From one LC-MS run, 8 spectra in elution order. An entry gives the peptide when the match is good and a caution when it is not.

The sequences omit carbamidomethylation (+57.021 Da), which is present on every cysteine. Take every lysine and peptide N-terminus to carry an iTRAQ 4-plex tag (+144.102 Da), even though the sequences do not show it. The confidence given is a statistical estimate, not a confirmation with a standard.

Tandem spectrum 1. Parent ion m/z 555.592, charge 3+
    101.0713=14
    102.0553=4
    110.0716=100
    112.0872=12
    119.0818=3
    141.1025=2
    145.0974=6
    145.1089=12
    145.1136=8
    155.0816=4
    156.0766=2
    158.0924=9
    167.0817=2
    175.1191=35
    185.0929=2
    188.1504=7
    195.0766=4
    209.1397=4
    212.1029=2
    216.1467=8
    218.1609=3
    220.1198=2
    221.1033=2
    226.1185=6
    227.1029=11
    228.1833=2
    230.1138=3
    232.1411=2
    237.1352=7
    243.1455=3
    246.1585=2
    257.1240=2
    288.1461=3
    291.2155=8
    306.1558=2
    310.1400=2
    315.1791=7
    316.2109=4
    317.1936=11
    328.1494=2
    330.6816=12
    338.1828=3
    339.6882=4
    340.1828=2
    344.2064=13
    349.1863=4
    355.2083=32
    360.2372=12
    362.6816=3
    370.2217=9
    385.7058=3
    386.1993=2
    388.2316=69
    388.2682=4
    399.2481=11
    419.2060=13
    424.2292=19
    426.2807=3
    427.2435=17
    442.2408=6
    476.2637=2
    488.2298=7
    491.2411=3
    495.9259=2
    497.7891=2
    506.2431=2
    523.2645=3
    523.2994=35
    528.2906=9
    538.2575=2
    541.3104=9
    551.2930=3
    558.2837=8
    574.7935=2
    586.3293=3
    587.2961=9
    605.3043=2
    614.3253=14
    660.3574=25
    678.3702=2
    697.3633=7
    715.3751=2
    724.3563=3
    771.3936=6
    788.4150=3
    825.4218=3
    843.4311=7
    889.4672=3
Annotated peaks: y1 (175.12), y3 (419.21), y4 (506.24), y5 (605.30), b1 (216.15), b2 (317.19), b3 (388.23), b5 (614.33), y1-NH3 (158.09), y3-CH4SO (355.21), y4-CH4SO (442.24), y4-H2O (488.23), y5-CH4SO (541.31), y5-H2O (587.30), y6-CH4SO (678.37), y6-H2O (724.36), y6-H2O^2+ (362.68), b3-H2O (370.22), b6-H3PO4 (697.36), b7-H3PO4 (825.42), b10-H3PO4^2+ (574.79), a1 (188.15), a3 (360.24), a5 (586.33), int SP-H2O (167.08), int SP (185.09), int HV-CO (209.14), int PQ(+0.98) (227.10), int HV (237.14), immonium Q (101.07), immonium H (110.07), immonium R-NH3 (112.09), tag ion (145.11)
Putative IDs:
#1 ATAPQ(+0.98)T(+79.97)QHVSPM(+15.99)R: 0.85
#2 something unlisted: 0.15

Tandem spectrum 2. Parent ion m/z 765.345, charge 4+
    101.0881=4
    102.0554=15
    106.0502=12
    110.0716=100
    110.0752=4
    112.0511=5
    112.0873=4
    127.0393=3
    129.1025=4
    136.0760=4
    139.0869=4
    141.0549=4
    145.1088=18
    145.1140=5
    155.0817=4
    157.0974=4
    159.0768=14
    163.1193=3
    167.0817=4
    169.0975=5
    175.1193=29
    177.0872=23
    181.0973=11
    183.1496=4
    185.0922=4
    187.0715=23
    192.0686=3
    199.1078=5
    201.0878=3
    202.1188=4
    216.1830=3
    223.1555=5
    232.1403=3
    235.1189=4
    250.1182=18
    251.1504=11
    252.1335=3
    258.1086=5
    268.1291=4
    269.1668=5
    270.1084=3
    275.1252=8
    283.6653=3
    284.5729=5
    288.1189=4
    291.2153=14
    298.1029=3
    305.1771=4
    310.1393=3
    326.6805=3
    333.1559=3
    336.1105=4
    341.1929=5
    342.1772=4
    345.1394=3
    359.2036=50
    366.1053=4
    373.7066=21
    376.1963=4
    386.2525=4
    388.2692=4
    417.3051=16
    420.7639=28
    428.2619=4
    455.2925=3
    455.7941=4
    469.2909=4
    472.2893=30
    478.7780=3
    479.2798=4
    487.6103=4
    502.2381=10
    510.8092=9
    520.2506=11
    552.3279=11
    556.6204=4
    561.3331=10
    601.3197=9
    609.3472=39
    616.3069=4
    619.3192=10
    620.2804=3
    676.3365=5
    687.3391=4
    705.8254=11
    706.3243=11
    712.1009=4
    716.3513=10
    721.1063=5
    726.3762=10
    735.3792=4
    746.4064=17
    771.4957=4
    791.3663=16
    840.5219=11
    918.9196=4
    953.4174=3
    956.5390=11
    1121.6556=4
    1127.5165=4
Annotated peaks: y1 (175.12), y3 (359.20), y4 (472.29), y5 (609.35), y5^2+ (305.18), y6 (746.41), y6^2+ (373.71), y8 (956.54), y8^2+ (478.78), b1 (232.14), b3 (376.20), b5 (520.25), b6 (619.32), b7 (676.34), y3-H2O (341.19), y3-NH3 (342.18), y13-H3PO4^2+ (726.38), b5-H2O (502.24), int VG-CO (129.10), int VG (157.10), int PS-H2O (167.08), int PS (185.09), int IH-CO (223.16), int IH (251.15), int HH (275.13), immonium H (110.07), immonium R-NH3 (112.09), immonium Y (136.08), tag ion (145.11), y8^2+ isotope (479.28)
Putative IDs:
#1 SGSGSVGNGSSRYS(+79.97)PSQNS(+79.97)PIHHIPSR selected as M+2: 0.45
#2 SGSGSVGNGSSRYS(+79.97)PS(+79.97)QNSPIHHIPSR selected as M+2: 0.10
#3 SGSGSVGNGSSRY(+79.97)SPSQNS(+79.97)PIHHIPSR selected as M+2: 0.10
#4 SGSGSVGN(+0.98)GS(+79.97)S(+79.97)RYSPSQNSPIHHIPSR selected as M+1: 0.05
#5 something unlisted: 0.30

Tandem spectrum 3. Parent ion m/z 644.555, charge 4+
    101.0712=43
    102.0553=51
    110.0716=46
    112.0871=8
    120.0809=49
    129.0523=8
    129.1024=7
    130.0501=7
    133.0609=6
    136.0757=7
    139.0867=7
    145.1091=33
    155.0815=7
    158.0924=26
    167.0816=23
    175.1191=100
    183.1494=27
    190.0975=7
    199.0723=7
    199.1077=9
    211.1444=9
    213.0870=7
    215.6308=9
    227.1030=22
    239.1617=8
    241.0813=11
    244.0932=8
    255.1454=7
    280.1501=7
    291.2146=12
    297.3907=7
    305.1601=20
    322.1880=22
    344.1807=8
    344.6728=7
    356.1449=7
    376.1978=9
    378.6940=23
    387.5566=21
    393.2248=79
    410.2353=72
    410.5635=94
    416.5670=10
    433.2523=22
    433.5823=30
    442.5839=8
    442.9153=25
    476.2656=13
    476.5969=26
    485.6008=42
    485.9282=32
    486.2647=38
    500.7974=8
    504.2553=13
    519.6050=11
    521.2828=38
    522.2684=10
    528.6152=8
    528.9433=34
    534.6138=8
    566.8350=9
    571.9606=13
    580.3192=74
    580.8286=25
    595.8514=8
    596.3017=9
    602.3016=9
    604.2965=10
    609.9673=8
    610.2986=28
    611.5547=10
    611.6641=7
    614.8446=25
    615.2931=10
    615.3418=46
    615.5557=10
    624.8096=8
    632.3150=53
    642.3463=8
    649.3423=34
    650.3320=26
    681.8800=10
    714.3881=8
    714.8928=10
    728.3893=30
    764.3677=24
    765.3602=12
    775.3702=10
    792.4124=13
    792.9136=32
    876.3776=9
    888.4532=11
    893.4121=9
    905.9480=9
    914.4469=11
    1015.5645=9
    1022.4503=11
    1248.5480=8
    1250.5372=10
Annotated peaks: y1 (175.12), y2 (322.19), y3 (393.22), y4 (521.28), y5 (649.34), y6 (764.37), y7 (893.41), y8 (1022.45), y10 (1248.55), b2^2+ (215.63), b4^2+ (344.18), y1-NH3 (158.09), y2-NH3 (305.16), y3-NH3 (376.20), y4-NH3 (504.26), y5-NH3 (632.32), y7-NH3 (876.38), b5-H3PO4^2+ (378.69), b8-H3PO4^2+ (614.84), b11-H3PO4^2+ (792.41), b13-H3PO4^2+ (914.45), int PEE (356.14), immonium Q (101.07), immonium E (102.06), immonium R-NH3 (112.09), immonium F (120.08), tag ion (145.11), b8-H3PO4^2+ isotope (615.34), b11-H3PO4^2+ isotope (792.91)
Putative IDs:
#1 ERQES(+79.97)LKSPEEEDQQAFR selected as M+1: 0.70
#2 ERQ(+0.98)ES(+79.97)LKSPEEEDQQAFR: 0.15
#3 ERQESLKS(+79.97)PEEEDQQAFR selected as M+1: 0.15

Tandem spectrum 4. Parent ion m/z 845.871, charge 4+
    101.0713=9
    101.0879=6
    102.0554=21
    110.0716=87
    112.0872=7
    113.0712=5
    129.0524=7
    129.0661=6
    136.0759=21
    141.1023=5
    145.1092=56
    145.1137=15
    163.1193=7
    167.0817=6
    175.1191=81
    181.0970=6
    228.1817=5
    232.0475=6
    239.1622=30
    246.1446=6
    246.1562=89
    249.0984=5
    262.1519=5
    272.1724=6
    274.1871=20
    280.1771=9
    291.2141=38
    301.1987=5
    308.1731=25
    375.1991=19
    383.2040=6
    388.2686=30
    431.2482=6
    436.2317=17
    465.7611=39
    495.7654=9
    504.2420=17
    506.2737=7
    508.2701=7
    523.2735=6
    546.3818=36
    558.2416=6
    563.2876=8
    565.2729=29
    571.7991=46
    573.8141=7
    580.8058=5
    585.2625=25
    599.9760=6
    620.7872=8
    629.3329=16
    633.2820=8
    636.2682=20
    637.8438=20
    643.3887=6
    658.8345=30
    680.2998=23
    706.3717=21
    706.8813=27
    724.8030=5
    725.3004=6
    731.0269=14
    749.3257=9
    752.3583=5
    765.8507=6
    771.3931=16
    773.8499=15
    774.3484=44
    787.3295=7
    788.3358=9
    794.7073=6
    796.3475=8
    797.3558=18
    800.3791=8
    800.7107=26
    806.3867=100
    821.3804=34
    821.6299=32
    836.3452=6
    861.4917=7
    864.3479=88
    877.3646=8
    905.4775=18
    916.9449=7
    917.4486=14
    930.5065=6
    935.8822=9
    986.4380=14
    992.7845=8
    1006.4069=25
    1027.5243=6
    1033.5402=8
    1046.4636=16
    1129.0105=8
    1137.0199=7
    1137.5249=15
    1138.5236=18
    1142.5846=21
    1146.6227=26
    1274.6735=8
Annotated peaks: y1 (175.12), y2 (246.16), y3 (375.20), y4 (504.24), y5 (633.28), y6 (905.48), y7 (1033.54), y8 (1146.62), y8^2+ (573.81), y9 (1274.67), y9^2+ (637.84), y10^2+ (706.37), y13^2+ (916.94), y16^3+ (731.03), y18^3+ (806.39), b1 (308.17), b2 (436.23), b3 (565.27), b4 (680.30), y7-H2O^2+ (508.27), y9-NH3^2+ (629.33), b5-H3PO4 (749.33), b6-H3PO4 (864.35), b11-H3PO4^2+ (724.80), a1 (280.18), int PER (383.20), int PERSD (585.26), int LQKE (643.39), immonium Q (101.07), immonium E (102.06), immonium H (110.07), immonium R-NH3 (112.09), immonium Y (136.08), tag ion (145.11), b11-H3PO4^2+ isotope (725.30), y13^2+ isotope (917.45)
Putative IDs:
#1 YQEDS(+79.97)DPERSDYEEHQLQKEEEAR selected as M+2: 0.85
#2 YQEDSDPERS(+79.97)DYEEHQLQKEEEAR selected as M+2: 0.15

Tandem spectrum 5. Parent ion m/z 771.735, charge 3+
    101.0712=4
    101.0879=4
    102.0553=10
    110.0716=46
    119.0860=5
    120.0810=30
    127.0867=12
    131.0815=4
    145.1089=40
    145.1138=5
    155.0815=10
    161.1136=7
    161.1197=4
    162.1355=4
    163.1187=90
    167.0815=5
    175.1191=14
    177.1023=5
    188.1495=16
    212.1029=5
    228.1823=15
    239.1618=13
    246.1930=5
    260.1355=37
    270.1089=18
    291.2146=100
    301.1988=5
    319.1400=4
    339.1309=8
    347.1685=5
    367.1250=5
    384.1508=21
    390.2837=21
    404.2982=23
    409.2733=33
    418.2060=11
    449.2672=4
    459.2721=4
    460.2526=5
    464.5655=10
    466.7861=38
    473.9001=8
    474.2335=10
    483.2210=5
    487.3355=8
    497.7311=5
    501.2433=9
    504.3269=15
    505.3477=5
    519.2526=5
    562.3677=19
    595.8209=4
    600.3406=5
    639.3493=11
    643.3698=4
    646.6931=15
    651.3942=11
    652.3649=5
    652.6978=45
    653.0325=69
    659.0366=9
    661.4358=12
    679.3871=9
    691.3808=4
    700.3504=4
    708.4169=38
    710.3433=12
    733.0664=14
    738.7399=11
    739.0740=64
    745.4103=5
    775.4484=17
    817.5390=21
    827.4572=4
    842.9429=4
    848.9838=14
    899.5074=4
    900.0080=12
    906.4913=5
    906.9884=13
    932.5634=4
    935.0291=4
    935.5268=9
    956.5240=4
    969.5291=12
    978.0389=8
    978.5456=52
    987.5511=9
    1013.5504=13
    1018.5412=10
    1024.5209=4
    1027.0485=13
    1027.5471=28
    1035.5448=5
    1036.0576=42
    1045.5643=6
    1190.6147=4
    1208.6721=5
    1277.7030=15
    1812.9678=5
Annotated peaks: y1 (291.21), y2 (404.30), y3 (505.35), y4 (562.37), y5 (661.44), y6 (817.54), y6^2+ (409.27), y7 (932.56), y7^2+ (466.79), y9 (1208.67), y3-H2O (487.34), y10-H3PO4 (1277.70), y10-H3PO4^2+ (639.35), y11-H3PO4^2+ (775.45), y12-H3PO4^2+ (848.98), y13-H3PO4^2+ (899.51), y14-H3PO4^2+ (935.03), y15-H3PO4^2+ (978.55), b4-NH3 (501.24), p-H3PO4^3+ (738.74), immonium E (102.06), immonium F (120.08), tag ion (145.11), p-H3PO4^3+ isotope (739.07), y13-H3PO4^2+ isotope (900.01), y14-H3PO4^2+ isotope (935.53)
Putative IDs:
#1 NSATFKS(+79.97)FEDRVGTIK selected as M+1: 0.95

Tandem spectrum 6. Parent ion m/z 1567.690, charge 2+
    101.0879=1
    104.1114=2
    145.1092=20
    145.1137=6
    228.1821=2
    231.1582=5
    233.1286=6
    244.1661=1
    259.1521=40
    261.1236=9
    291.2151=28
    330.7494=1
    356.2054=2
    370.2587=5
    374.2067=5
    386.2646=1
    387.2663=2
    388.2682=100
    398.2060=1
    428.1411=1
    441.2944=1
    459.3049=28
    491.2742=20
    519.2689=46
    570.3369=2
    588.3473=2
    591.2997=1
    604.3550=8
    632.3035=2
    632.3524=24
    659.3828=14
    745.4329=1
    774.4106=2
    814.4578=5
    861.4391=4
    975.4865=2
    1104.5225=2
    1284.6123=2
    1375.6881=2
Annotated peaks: y1 (291.22), y2 (388.27), y3 (459.30), y4 (588.35), y5 (659.38), y6 (774.41), y7 (861.44), y8 (975.49), y9 (1104.52), y12 (1375.69), b1 (259.15), b2 (356.21), b3 (519.27), b4 (632.35), b5 (745.43), y2-H2O (370.26), y3-H2O (441.29), y4-H2O (570.34), b6-H3PO4 (814.46), a1 (231.16), a3 (491.27), a4 (604.36), int PY-CO (233.13), int PY (261.12), int PYL (374.21), tag ion (145.11)
Putative IDs:
#1 NPYLLS(+79.97)EEEDGDGDASIENSDAEAPK selected as M+1: 0.95

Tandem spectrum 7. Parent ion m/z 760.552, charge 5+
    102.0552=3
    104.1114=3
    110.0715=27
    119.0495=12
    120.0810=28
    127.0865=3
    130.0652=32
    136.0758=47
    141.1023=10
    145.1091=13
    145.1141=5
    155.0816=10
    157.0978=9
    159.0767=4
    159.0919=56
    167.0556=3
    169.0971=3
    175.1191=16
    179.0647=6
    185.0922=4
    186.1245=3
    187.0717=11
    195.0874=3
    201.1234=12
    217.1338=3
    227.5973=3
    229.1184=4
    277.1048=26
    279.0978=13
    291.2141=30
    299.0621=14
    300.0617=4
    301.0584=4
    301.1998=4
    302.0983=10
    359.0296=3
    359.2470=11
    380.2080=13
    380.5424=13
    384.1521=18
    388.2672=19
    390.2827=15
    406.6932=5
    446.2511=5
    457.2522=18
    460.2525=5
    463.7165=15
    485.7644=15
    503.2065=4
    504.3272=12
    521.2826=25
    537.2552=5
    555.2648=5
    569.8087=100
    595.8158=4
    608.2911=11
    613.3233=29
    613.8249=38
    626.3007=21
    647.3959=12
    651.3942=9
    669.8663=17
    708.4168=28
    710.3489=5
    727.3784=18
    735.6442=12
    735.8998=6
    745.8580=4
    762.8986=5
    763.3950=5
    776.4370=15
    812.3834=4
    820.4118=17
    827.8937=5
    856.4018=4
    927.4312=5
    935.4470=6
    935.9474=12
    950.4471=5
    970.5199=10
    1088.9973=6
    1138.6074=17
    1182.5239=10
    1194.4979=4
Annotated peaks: y1 (175.12), y4 (647.40), y5 (776.44), y6^2+ (457.25), y7 (970.52), y7^2+ (485.76), y8^2+ (521.28), y9 (1138.61), y9^2+ (569.81), y9^3+ (380.21), y10^2+ (613.32), y11^2+ (669.87), y12^2+ (727.38), y13^2+ (762.90), y14^2+ (820.41), b4 (555.26), b5 (626.30), b6 (812.38), b6^2+ (406.69), b7^2+ (463.72), b4-H2O (537.26), b5-H2O (608.29), b13-H3PO4^2+ (827.89), b14-H3PO4^2+ (856.40), int PA-CO (141.10), int SP-CO (157.10), int SA (159.08), int PA (169.10), int SP (185.09), int GE (187.07), int GH (195.09), int LS (201.12), int DL (229.12), int YD (279.10), int DAD (302.10), immonium E (102.06), immonium H (110.07), immonium F (120.08), immonium Y (136.08), immonium W (159.09), tag ion (145.11), y9^3+ isotope (380.54), y10^2+ isotope (613.82), y13^2+ isotope (763.40)
Putative IDs:
#1 HGESAWNLENRFS(+79.97)GWYDADLSPAGHEEAKR selected as M+1: 0.95

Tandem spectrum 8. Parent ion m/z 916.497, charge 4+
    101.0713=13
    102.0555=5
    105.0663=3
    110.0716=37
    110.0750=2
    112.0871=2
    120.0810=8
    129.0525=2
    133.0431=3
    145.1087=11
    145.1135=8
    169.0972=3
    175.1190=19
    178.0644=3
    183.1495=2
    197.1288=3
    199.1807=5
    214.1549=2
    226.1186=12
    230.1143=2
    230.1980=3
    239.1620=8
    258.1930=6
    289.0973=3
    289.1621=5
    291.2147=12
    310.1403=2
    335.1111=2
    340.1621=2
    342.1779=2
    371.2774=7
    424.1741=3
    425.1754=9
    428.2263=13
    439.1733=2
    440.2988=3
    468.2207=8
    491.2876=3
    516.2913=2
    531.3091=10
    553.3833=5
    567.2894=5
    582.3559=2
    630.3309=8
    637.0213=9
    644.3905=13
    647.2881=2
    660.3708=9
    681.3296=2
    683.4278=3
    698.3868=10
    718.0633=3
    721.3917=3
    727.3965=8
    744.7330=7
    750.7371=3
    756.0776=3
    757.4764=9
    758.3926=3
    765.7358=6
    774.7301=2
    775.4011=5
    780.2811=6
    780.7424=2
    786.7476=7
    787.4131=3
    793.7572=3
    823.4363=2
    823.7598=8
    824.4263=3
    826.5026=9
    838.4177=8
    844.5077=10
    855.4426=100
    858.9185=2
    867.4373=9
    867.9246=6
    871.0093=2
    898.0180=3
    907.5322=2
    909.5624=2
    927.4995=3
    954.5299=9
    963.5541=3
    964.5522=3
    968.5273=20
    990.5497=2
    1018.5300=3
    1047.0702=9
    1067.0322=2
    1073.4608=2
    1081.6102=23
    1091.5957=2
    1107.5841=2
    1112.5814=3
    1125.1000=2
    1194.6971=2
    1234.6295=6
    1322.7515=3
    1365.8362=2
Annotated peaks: y1 (175.12), y2 (289.16), y4 (516.29), y5 (630.33), y6 (758.39), y7 (855.44), y7^2+ (428.23), y8 (968.53), y9 (1081.61), y10 (1194.70), y11 (1322.75), y20^3+ (824.43), b1 (258.19), b2 (371.28), b3 (531.31), b4 (644.39), b5 (757.48), b6 (844.51), b7^2+ (491.29), b14^2+ (954.53), b15^3+ (660.37), b16^2+ (1047.07), b16^3+ (698.39), b17^3+ (727.40), b18^3+ (780.74), b19^2+ (1234.63), y7-NH3 (838.42), b6-H2O (826.50), b7-H2O (963.55), a1 (230.20), int PQ (226.12), int CQ (289.10), int PQN (340.16), int NQV (342.18), int PQNQ (468.22), int PQNQV (567.29), int PQNQVN (681.33), immonium Q (101.07), immonium H (110.07), immonium R-NH3 (112.09), immonium C(cam) (133.04), tag ion (145.11), b7-H2O isotope (964.55)
Putative IDs:
#1 IICILSHPIKNTNDANSCQIIIPQNQVNR selected as M+1: 0.98

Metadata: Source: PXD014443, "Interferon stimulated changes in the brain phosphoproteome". Organism(s): Mus musculus. Conditions of this sample: material: primary astrocytes; extract: singly phosphorylated peptides; fraction: 2. The proteins had been digested by trypsin. Instrument of acquisition: Q Exactive.